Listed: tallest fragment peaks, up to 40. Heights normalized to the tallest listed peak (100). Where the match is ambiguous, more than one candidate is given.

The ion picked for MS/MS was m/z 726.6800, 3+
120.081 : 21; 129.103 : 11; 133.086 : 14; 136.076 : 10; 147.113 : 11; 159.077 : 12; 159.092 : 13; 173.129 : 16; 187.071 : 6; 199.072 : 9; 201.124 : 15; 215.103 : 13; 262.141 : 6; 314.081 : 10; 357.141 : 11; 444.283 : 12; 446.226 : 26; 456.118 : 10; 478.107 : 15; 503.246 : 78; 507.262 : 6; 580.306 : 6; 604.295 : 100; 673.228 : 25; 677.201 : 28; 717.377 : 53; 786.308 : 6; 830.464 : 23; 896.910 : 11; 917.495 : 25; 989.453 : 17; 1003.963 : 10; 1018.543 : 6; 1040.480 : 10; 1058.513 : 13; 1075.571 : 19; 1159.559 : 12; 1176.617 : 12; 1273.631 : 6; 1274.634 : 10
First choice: [Acetyl]-SEGC[Carbamidomethyl]QAIVDTGTSLITGPSDK - high, 99%
Mods: acetylation on the N-terminus and carbamidomethylation on C4; Formula: C89H148N24O37S; Precursor mass error: +1.1 ppm; Measured neutral mass: 2177.018 Da
Labelled peaks:
y1+	147.11
y2+	262.14
y4+	446.23
y5+	503.25
y6+	604.30
y7+	717.38
y8+	830.46
y9+	917.50
y10+	1018.54
y11+	1075.57
y12+	1176.62
y1-H2O+	129.10
y4-NH3++	215.10
y13-H2O+	1273.63
internal-TG	159.08
internal-SL-CO	173.13
internal-EG	187.07
internal-SL	201.12
internal-GPSD	357.14

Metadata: The sample under study is from Homo sapiens. Which fragmentation method? HCD.